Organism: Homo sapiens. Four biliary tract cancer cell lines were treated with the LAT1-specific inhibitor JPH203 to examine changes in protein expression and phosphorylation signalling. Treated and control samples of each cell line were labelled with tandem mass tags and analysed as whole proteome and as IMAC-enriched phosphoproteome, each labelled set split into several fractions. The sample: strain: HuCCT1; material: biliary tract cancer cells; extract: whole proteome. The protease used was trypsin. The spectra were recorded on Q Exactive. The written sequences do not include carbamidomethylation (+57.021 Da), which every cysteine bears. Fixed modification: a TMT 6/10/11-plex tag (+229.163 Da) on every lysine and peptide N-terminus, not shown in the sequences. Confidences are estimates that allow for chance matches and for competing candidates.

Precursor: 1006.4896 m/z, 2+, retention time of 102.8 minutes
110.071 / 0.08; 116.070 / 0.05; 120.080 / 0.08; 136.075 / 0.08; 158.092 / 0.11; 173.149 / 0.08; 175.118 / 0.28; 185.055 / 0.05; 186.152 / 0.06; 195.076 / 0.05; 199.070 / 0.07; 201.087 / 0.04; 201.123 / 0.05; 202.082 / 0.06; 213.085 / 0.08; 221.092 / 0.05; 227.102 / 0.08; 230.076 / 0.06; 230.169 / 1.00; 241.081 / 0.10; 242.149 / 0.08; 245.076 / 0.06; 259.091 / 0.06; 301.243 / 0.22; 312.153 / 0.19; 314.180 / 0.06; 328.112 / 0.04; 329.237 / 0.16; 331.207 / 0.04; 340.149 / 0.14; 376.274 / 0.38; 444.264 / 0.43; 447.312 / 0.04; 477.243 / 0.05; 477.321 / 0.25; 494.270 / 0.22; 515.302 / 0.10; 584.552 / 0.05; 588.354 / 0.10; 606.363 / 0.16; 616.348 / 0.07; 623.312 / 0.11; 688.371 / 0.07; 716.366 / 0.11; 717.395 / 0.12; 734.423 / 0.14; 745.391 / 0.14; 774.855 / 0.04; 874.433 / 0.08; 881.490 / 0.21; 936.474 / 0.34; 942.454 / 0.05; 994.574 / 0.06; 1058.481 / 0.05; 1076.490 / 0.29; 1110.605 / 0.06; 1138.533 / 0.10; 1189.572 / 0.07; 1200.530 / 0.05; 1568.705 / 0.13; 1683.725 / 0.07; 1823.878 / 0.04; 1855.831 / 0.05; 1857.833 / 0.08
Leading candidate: VDATEESDLAQ[Deamidated]Q[Deamidated]YGVR
Reliability: 0.98
Mods: deamidation on Q11 and deamidation on Q12; Molecular formula: C82[13C]4H135N20[15N]O34; Precursor mass error: +3.1 ppm; Bonds covered: 12 of 15; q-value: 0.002
Marked peaks:
  175.118 y1
  331.207 y3
  494.270 y4
  623.312 y5
  936.474 y8
  1138.533 y10
  1568.705 y14
  1683.725 y15
  329.237 b1
  444.264 b2
  515.302 b3
  616.348 b4
  745.391 b5
  874.433 b6
  1076.490 b8
  1189.572 b9
  158.092 y1-NH3
  314.180 y3-NH3
  477.243 y4-NH3
  1058.481 b8-H2O
  301.243 a1
  588.354 a4
  717.395 a5
  201.087 internal AQ[Deamidated]
  221.092 internal YG
  241.081 internal EE-H2O
  259.091 internal EE
  136.075 imm(Y)
  230.169 tag ion